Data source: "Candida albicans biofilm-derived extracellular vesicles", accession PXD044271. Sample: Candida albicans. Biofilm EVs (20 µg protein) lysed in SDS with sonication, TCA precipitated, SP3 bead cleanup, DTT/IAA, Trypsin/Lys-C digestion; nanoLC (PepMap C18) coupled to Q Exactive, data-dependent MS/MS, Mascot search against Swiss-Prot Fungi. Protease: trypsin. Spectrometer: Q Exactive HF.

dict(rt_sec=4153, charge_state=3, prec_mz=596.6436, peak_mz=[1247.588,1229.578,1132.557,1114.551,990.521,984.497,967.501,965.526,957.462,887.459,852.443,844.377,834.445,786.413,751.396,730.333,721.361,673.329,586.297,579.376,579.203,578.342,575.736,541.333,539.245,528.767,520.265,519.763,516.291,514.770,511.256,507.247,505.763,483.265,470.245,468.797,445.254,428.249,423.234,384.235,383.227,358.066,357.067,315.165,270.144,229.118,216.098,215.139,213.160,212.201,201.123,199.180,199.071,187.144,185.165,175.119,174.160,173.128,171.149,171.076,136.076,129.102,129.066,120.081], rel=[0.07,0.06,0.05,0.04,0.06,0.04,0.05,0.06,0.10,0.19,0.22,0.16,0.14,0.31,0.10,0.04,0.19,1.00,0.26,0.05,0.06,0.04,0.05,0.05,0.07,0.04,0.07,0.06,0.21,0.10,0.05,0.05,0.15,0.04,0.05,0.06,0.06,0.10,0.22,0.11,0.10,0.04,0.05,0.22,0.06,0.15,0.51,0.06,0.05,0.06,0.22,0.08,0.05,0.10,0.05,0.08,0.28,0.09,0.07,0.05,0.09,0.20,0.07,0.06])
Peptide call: TNVLLDSGTTISYFTR 99%
Modifications: none
Calculated monoisotopic mass: 1786.9101 Da
Precursor mass error: -0.6 ppm
Explained intensity: 55%
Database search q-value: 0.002
From protein: Secreted aspartic protease 5 (SAP5, P43094)
Organism: Candida albicans
Residues whose order the peaks leave open: T1-N2, S7-T9, F14-T15
Marked peaks: y1 +R = 175.119; y3 +FT = 423.234; y4 +Y = 586.297; y5 +S = 673.329; y6 +I = 786.413; y7 +T = 887.459; y10 +SGT = 1132.557; y11 +D = 1247.588; b2 +TN = 216.098; b3 +V = 315.165; b4 +L = 428.249; b5 +L = 541.333; y10-18 = 1114.551; y11-18 = 1229.578; b2-17 = 199.071; b10-18 = 984.497; internal-IS-28 = 173.128; internal-VL-28 = 185.165; internal-TI-28 = 187.144; internal-IS = 201.123; internal-VL = 213.160; internal-TI = 215.139; internal-LD = 229.118; internal-ISYF = 511.256; imm F = 120.081; imm Y = 136.076